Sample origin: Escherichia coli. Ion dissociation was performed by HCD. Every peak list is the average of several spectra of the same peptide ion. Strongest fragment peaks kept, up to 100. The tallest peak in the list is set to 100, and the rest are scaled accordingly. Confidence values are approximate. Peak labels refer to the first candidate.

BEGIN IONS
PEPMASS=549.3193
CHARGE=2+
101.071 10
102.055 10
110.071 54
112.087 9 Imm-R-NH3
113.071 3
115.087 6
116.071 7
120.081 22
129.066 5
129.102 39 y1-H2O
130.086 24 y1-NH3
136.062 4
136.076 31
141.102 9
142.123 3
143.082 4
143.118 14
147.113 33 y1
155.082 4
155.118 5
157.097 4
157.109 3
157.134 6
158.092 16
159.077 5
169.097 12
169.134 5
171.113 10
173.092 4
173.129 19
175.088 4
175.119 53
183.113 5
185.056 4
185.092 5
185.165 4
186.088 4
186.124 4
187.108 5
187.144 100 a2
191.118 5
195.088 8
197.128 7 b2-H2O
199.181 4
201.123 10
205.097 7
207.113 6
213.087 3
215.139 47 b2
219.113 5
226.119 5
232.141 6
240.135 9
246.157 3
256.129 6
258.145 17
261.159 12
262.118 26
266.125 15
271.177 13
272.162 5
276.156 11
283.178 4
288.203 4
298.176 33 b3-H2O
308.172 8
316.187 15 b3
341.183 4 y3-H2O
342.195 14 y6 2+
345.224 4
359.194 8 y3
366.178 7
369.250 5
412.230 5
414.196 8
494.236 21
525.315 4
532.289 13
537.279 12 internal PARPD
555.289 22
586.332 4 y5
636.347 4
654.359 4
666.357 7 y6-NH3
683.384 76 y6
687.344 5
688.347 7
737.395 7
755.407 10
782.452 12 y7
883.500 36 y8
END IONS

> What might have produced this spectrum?
TLTVPARPDK
Reliability: 0.99

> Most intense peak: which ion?
m/z 187.144 is assigned as a2, that is, the first 2 residues (TL), charge 1+, minus CO.

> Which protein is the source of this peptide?
Cation efflux system protein CusB (cusB, P77239), residues 265 to 274.

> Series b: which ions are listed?
b2 and b3.

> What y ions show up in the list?
y1, y3, y5, y6, y7 and y8.